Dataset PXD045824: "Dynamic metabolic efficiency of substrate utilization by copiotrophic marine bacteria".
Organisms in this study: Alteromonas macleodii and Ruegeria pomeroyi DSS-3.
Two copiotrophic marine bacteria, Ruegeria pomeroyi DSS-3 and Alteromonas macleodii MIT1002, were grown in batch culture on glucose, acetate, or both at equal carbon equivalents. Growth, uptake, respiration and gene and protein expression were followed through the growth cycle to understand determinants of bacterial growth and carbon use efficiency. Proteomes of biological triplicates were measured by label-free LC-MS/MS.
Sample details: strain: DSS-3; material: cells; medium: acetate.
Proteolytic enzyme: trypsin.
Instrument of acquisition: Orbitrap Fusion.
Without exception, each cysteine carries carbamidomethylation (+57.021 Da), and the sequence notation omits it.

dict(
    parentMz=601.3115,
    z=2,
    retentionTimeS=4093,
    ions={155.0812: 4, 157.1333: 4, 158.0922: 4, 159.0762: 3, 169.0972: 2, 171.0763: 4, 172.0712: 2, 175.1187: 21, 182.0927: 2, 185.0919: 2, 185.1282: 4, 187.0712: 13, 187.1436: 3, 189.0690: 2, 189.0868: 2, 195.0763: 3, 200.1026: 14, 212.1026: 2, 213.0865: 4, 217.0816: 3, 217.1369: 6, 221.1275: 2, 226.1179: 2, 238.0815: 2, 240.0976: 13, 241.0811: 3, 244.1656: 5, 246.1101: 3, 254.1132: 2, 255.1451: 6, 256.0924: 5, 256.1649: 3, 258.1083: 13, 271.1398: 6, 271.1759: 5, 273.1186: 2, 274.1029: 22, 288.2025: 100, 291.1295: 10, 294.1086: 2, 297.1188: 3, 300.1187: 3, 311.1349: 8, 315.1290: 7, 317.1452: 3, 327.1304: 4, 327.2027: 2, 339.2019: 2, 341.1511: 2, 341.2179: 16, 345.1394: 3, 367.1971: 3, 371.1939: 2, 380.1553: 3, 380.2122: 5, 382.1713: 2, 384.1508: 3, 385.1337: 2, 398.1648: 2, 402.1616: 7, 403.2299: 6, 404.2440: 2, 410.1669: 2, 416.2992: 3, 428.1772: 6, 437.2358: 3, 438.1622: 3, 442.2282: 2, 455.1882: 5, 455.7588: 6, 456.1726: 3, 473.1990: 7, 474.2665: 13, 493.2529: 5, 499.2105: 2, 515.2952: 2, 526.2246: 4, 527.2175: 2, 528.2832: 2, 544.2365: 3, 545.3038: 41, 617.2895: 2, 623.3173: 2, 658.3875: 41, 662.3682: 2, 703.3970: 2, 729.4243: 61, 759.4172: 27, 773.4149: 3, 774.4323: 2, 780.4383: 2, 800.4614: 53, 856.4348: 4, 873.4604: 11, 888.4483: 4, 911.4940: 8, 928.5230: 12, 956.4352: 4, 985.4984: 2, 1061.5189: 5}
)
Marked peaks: [(175.1187, "y1 +R"), (288.2025, "y2 +L"), (403.2299, "y3 +D"), (474.2665, "y4 +A"), (545.3038, "y5 +A"), (658.3875, "y6 +L"), (729.4243, "y7 +A"), (800.4614, "y8 +A"), (928.5230, "y9 +Q"), (274.1029, "b3 +SGE"), (402.1616, "b4 +Q"), (473.1990, "b5 +A"), (544.2365, "b6 +A"), (158.0922, "y1-NH3"), (271.1759, "y2-NH3"), (911.4940, "y9-NH3"), (455.7588, "y9-H2O++"), (256.0924, "b3-H2O"), (384.1508, "b4-H2O"), (385.1337, "b4-NH3"), (455.1882, "b5-H2O"), (456.1726, "b5-NH3"), (526.2246, "b6-H2O"), (246.1101, "a3"), (157.1333, "internal AL-CO"), (159.0762, "internal GE-CO"), (185.1282, "internal AL"), (187.0712, "internal GE"), (200.1026, "internal QA"), (240.0976, "internal EQ-H2O"), (256.1649, "internal AAL"), (258.1083, "internal EQ"), (271.1398, "internal QAA"), (297.1188, "internal GEQ-H2O"), (315.1290, "internal GEQ"), (327.2027, "internal AALA"), (371.1939, "internal LAAD")]
Leading candidate: SGEQAALAADLR
Chance of being right: 99%
Modified residues: none | Molecular formula: C49H84N16O19 | Calculated mass: 1200.6099 Da | Protein's organism: Ruegeria pomeroyi | Measured neutral mass: 1200.608 Da